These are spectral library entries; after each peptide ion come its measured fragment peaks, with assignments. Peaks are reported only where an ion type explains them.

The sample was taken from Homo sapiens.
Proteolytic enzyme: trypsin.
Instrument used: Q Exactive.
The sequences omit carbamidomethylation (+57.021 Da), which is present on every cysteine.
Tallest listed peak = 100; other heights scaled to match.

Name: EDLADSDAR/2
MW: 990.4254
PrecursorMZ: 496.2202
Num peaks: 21
175.118 7 y1
217.081 6 a2
227.065 14 b2-H2O
229.129 2 y2-NH3
245.075 24 b2
246.155 63 y2
318.089 1 DSD internal
340.148 22 b3-H2O
358.159 2 b3
361.179 4 y3
389.129 1 ADSD internal
411.187 2 b4-H2O
430.201 1 y4-H2O
448.213 37 y4
545.229 5 y5-H2O
546.217 2 y5-NH3
563.239 87 y5
617.249 2 y6-NH3
634.275 100 y6
747.357 31 y7
862.387 2 y8
ID confidence: 99%